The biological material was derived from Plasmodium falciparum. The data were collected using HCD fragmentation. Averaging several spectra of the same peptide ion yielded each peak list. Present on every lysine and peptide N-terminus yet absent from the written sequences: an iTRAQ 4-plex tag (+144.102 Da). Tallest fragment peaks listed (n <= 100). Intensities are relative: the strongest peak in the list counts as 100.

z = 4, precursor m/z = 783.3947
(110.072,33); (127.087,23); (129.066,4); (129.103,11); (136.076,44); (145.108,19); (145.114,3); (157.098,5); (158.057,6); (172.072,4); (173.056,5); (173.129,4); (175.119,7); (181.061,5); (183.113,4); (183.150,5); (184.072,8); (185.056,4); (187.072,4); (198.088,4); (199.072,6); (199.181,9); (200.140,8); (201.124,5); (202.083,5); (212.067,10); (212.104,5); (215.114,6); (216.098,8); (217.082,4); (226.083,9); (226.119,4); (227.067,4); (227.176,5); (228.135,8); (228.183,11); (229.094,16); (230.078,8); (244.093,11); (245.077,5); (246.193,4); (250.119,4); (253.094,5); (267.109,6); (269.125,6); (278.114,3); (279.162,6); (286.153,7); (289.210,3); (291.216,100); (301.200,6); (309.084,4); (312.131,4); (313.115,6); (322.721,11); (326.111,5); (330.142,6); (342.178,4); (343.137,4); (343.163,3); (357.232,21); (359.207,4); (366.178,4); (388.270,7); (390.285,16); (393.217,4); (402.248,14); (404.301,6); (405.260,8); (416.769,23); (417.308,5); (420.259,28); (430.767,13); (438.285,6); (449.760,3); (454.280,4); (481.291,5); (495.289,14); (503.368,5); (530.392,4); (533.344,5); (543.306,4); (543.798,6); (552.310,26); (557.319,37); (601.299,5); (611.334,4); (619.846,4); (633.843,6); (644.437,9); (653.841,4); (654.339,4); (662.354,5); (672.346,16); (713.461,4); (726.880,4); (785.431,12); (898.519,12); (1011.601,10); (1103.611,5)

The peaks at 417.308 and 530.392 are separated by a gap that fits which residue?
The distance between the peaks is 113.084, which fits the residue mass of leucine or isoleucine (L/I), 113.084.

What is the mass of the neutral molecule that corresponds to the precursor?
Take the m/z, subtract 1.00728, multiply what remains by 4, and you get 3129.550 Da.

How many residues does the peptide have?
It has 22 residues.

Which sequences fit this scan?
* KINS[+79.9663]FENYGENNNNIIIIDHEK (0.99)

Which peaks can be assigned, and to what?
110.07 immonium H
136.08 immonium Y
145.11 whole tag
187.07 internal GE
199.18 internal II-CO
200.14 internal IN-CO
216.10 internal EN-CO
226.08 internal EN-H2O
227.18 internal II
228.14 internal IN
229.09 internal NN
244.09 internal EN
250.12 internal NY-CO
253.09 internal DH
267.11 internal HE
278.11 internal NY
279.16 y3++
291.22 y1
322.72 b3++
342.18 internal NNI
343.14 internal NNN
357.23 b4-H3PO4++
366.18 internal IDH
393.22 y5++
402.25 y2-H2O
417.31 b1
420.26 y2
430.77 b5-H3PO4++
449.76 y6++
495.29 b6-H3PO4++
530.39 b2
552.31 b7-H3PO4++
557.32 y3
601.30 b7++
633.84 b8-H3PO4++
644.44 b3
654.34 y4-H2O
662.35 b9-H3PO4++
672.35 y4
713.46 b4-H3PO4
726.88 b10-H3PO4++
785.43 y5
898.52 y6
1011.60 y7
1103.61 b7-H3PO4